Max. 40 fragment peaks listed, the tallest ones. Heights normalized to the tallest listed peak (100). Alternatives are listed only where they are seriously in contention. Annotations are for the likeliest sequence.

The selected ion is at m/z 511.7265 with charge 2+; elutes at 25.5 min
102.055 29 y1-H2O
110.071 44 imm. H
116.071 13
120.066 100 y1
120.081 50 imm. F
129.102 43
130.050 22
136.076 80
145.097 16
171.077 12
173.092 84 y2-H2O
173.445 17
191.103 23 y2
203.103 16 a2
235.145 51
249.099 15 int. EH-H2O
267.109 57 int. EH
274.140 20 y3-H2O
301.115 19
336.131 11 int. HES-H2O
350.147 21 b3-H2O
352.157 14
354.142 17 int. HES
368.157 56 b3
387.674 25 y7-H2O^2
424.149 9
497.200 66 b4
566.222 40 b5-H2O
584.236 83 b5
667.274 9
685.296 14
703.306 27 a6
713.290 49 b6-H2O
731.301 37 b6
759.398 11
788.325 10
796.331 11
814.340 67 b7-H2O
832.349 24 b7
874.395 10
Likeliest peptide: TEHESFTAT (confidence 99%)
Elemental formula: C43H63N11O18
Cleavages seen: 6 of 8
Protein match: Ras-related protein Ral-B (RALB, P11234)
Position in protein: 96-104
Protein's organism: Homo sapiens
Observed mass: 1021.438 Da
Order not fixed by the main ion series: T1-H3

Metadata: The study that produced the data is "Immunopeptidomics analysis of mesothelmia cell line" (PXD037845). Species sampled: Homo sapiens. Data were acquired on peptides that had not been treated with a protease. Measured on Orbitrap Fusion.